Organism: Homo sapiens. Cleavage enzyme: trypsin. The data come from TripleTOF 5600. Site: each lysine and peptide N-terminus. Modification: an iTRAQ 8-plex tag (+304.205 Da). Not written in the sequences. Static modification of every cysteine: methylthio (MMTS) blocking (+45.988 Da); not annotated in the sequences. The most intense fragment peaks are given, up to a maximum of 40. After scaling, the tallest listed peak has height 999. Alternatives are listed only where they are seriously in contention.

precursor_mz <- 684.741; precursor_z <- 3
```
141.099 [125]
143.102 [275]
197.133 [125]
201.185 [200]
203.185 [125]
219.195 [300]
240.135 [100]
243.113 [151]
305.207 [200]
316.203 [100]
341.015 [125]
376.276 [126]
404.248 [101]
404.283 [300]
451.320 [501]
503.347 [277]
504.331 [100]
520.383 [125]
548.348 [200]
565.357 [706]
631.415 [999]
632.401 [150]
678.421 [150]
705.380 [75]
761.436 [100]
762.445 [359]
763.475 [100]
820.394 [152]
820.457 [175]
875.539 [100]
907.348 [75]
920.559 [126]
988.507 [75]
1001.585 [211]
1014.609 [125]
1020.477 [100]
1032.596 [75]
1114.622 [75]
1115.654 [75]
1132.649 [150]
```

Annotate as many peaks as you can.
b1	404.283
y1	451.320
b2	503.347
y2	565.357
b3	631.415
b4	762.445
b5	875.539
y6	920.559
b7-H2O	1001.585
b8-NH3	1115.654
b8	1132.649

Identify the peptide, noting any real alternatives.
- VVQMLGSLGGQINK [0.99]

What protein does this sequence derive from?
DNA-dependent protein kinase catalytic subunit (PRKDC, P78527), residues 855 to 868.